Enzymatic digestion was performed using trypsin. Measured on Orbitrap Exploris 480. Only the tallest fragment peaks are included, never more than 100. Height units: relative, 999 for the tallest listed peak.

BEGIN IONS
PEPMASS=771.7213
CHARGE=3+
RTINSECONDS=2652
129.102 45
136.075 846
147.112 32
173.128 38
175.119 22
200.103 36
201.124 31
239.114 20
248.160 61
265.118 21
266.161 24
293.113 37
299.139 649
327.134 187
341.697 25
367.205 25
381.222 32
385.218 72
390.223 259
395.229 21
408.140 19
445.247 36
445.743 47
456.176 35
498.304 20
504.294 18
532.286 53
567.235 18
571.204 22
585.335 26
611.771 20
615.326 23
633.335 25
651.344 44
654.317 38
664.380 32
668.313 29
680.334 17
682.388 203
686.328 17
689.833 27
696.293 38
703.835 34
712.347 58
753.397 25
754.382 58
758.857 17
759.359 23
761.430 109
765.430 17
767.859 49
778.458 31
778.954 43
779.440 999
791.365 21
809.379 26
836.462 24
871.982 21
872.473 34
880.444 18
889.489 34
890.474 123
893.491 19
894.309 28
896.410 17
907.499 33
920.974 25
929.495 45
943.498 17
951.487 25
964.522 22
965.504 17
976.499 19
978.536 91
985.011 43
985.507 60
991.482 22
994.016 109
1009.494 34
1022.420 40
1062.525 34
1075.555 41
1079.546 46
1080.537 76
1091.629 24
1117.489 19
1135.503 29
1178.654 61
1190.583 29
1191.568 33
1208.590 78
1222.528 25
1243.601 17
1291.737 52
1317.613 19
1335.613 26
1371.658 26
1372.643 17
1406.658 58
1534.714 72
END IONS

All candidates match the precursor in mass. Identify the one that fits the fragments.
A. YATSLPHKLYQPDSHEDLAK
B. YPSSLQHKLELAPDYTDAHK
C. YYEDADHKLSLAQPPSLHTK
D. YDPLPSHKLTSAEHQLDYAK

C; YYEDADHKLSLAQPPSLHTK.

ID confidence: 99%
Fragment ions:
ion	m/z
y1-18	129.10
immonium Y	136.08
y1	147.11
internal-LS-28	173.13
internal-AQ	200.10
internal-LS	201.12
internal-HT	239.11
y2	248.16
internal-YE-28	265.12
internal-HK	266.16
internal-YE	293.11
a2	299.14
b2	327.13
y6^2	341.70
y3-18	367.21
y7-18^2	381.22
y3	385.22
y7^2	390.22
internal-PPSL	395.23
internal-YED	408.14
y8-18^2	445.25
y8-17^2	445.74
b3	456.18
y4	498.30
internal-PPSLH	532.29
b4	571.20
y5	585.34
b10^2	611.77
internal-PPSLHT	633.34
y6-18	664.38
b11^2	668.31
y6	682.39
b12^2	703.84
b13-18^2	758.86
b13-18^2+i	759.36
y7-18	761.43
b13^2	767.86
y14^2	778.95
y7	779.44
y15^2	836.46
y16^2	871.98
y8-18	889.49
y8-17	890.47
y8	907.50
y17-17^2	920.97
y17^2	929.50
y9	978.54
y18-18^2	985.01
y18-17^2	985.51
y18^2	994.02
b8	1022.42
y19^2	1075.56
y10	1091.63
b9-18	1117.49
b9	1135.50
y11	1178.65
b10	1222.53
y12	1291.74
b11-18	1317.61
b11	1335.61
b12	1406.66
b13	1534.71